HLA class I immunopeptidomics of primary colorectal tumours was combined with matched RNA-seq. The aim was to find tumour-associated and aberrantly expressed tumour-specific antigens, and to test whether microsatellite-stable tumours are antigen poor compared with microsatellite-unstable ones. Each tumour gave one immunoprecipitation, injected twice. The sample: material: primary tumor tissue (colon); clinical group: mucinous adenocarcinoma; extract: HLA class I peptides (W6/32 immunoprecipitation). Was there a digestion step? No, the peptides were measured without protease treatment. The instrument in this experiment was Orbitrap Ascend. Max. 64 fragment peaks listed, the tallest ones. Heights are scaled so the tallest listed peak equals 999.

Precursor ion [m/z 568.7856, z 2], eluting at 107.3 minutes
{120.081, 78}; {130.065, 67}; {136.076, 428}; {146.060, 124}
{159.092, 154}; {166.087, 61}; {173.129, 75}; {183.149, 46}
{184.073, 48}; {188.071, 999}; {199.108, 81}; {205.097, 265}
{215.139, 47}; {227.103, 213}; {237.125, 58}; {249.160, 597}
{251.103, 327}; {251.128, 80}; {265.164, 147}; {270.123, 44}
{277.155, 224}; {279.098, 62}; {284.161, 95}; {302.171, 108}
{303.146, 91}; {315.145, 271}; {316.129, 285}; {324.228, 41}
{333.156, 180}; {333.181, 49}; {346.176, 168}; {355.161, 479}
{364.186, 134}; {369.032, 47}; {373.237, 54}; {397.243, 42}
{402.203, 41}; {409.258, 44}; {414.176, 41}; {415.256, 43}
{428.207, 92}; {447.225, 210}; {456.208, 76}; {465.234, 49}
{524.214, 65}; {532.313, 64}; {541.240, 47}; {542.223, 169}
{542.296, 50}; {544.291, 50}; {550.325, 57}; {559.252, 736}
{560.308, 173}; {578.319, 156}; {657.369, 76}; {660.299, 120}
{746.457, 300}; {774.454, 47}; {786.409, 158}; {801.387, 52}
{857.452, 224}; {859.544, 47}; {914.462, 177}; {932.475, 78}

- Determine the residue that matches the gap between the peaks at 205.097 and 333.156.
  The gap equals 128.059 and corresponds to glutamine (Q), which has a residue mass of 128.059.

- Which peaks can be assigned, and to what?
  y(1) +W	205.097
y(2) +Q	333.156
y(4) +PE	559.252
y(5) +T	660.299
b(2) +YL	277.155
b(3) +S	364.186
b(5) +LT	578.319
b(8) +PEQ	932.475
y(2)-H2O	315.145
y(2)-NH3	316.129
y(4)-H2O	541.240
y(4)-NH3	542.223
b(3)-H2O	346.176
b(5)-H2O	560.308
b(7)-H2O	786.409
b(8)-H2O	914.462
a(2)	249.160
a(5)	550.325
TP internal	199.108
LT internal	215.139
PE internal	227.103
SLT-H2O internal	284.161
SLT internal	302.171
PEQ internal	355.161
LSLT internal	415.256
TPEQ internal	456.208
immonium Y	136.076
immonium W	159.092

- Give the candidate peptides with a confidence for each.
  YLSLTPEQW
Confidence in the match: 99%